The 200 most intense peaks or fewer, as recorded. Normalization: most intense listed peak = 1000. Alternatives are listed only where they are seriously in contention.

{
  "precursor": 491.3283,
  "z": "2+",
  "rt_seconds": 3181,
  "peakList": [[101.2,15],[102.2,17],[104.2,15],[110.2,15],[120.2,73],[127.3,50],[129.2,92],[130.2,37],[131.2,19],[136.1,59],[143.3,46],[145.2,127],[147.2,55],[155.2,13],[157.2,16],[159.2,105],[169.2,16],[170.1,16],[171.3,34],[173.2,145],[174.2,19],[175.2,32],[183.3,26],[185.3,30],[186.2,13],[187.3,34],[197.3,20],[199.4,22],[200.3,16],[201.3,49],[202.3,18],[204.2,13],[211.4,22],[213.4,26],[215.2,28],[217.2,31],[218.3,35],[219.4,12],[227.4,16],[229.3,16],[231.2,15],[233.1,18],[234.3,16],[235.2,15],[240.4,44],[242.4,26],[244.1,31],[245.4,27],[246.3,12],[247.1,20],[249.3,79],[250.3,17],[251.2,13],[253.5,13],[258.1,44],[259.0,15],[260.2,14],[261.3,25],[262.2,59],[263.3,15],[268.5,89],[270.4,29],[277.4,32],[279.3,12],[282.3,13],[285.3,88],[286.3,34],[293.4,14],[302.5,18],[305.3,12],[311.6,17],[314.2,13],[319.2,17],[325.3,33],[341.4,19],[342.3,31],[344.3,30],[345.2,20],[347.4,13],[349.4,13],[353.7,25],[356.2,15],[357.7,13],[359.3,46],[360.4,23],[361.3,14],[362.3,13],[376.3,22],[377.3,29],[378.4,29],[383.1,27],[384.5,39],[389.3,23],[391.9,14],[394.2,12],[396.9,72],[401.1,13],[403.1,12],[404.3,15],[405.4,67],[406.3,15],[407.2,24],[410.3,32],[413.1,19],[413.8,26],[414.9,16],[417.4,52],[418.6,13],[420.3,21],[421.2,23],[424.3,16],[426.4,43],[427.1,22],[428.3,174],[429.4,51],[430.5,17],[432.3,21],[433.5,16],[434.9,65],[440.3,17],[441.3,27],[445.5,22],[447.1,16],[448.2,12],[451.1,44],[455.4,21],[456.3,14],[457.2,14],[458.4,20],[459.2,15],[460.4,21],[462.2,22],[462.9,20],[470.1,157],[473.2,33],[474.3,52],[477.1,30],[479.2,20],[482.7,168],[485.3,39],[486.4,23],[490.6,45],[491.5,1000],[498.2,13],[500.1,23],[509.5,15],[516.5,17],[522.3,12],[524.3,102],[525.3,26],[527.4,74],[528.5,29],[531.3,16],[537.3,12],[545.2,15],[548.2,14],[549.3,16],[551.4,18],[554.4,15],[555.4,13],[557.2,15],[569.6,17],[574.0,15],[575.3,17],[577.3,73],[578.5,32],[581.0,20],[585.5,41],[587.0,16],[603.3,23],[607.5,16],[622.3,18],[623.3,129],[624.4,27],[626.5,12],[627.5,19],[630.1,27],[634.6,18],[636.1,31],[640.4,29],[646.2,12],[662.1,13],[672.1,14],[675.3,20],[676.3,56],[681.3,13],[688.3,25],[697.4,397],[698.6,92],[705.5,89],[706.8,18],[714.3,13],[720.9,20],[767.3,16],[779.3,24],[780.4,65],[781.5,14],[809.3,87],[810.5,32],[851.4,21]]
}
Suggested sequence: LK(carb)GIVPLAK
Certainty: good, 90%
Close rivals: none found
Formula: C46H84N12O11
Error: +3.9 ppm
Intensity explained: 19%
Bond coverage: 7 of 8
Protein: Protein disulfide-isomerase A3 (Pdia3, P27773)
Location: 74-82
Measured neutral mass: 980.642 Da
Order not fixed by the main ion series: P6-L7
Identified fragments:
y7+ 697.4
y4+ 428.3
precursor-H2O++ 482.7
y6-NH3+ or a6+ 623.3
y1-H2O+ 129.2
b2+ 285.3
y5+ 527.4
y8++ 434.9
y1+ 147.2
y4+ M+1 429.4
y2+ 218.3
b3-NH3+ 325.3
b3+ 342.3
y5+ M+1 528.5
b4+ 455.4
b5+ 554.4

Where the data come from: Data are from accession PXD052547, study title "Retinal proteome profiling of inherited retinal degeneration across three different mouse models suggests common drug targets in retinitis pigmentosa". The sample was obtained from Mus musculus. The sample: material: retina; genotype: RhoP23H/WT heterozygous; health: retinitis pigmentosa model (autosomal dominant). Proteins were cut into peptides with trypsin. Spectra were acquired by HCD fragmentation; the instrument was Orbitrap Fusion Lumos. Expect fragment mass errors of up to 0.5 m/z.